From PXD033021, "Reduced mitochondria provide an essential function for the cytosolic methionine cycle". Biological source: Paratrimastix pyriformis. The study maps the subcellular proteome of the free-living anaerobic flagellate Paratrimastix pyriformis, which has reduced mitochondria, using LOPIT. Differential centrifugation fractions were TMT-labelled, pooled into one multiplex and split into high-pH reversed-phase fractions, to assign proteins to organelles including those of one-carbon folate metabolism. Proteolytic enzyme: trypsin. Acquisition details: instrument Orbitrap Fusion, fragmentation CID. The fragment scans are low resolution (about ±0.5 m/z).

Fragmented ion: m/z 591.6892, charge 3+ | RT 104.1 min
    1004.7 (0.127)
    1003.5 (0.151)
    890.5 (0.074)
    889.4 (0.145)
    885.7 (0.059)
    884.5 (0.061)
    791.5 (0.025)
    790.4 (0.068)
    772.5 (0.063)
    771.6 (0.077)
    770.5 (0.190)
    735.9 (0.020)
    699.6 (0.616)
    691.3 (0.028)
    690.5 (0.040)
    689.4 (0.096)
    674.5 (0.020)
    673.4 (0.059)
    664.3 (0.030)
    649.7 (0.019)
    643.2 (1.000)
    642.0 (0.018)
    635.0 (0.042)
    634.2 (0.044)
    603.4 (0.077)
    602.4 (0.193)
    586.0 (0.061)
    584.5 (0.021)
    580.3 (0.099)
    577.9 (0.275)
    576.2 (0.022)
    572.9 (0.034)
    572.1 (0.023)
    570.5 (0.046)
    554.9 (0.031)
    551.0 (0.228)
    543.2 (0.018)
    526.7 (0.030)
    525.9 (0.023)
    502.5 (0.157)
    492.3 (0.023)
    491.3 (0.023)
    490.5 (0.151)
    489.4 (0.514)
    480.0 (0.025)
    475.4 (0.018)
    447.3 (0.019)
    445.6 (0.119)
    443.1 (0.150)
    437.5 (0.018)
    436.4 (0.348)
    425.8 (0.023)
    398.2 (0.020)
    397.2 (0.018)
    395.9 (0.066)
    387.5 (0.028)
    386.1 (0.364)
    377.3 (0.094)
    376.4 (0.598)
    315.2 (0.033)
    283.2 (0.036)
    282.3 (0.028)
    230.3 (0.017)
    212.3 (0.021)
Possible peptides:
1) (+229.16)-SGDTVTVNPALLK(+229.16) (secure)
Modified residues: a TMT 6/10/11-plex tag on the N-terminus and a TMT 6/10/11-plex tag on K13
Molecular formula: C73[13C]8H139N17[15N]2O24
Error: +0.5 ppm
Bonds covered: 8 of 12
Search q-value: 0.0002
Protein match: COP9 signalosome complex subunit 6 (PAPYR_9904, A0ABQ8U741)
Location: 57-69
Taxon: Paratrimastix pyriformis
Order taken from the database: S1-V5
Peaks accounted for:
- y1+, 376.4
- y2+, 489.4
- y3+, 602.4
- y5+, 770.5
- y6+, 884.5
- y6++, 443.1
- b5+, 689.4
- b6+, 790.4
- b7+, 889.4
- b7++, 445.6
- b8+, 1003.5
- b8++, 502.5
- b9++, 551.0
- b12++, 699.6
- b7-H2O++, 436.4
- y10++ or b11++, 643.2
- y1+ isotope, 377.3
- y2+ isotope, 490.5
- y3+ isotope, 603.4
- y5+ isotope, 771.6
- b6+ isotope, 791.5
- b7+ isotope, 890.5